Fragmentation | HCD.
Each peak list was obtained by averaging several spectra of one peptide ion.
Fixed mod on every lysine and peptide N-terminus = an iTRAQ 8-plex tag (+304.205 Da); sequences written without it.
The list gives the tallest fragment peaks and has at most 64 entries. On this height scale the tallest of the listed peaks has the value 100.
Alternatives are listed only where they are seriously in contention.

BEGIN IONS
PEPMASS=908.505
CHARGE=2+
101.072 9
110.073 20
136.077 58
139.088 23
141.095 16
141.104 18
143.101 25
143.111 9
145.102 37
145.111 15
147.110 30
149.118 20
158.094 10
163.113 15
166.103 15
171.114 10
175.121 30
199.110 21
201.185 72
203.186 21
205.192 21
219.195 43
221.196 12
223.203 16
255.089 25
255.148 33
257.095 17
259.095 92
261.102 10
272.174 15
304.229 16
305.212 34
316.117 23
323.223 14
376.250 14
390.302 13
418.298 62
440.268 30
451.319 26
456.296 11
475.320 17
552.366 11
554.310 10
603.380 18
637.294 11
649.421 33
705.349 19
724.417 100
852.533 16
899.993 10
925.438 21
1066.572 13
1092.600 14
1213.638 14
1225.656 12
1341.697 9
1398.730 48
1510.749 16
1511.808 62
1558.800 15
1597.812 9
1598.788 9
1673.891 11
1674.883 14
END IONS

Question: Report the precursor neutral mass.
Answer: 1814.995 Da [(m/z − 1.00728) × 2].

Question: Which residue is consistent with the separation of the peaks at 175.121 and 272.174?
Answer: The gap comes to 97.053. The residue that fits is proline (P), residue mass 97.053.

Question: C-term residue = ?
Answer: Residue: arginine (R).

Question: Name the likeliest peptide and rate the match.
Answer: LGQFNLDGINPAPR (prob. 0.99)

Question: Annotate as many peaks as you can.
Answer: {"175.121": "y1", "272.174": "y2", "440.268": "y4", "554.310": "y5", "724.417": "y7", "1066.572": "y10", "1213.638": "y11", "1341.697": "y12", "1398.730": "y13", "418.298": "b1", "475.320": "b2", "603.380": "b3", "1092.600": "b7", "158.094": "y1-17", "255.148": "y2-17", "390.302": "a1", "899.993": "parent-17^2", "101.072": "imm Q", "305.212": "intact tag"}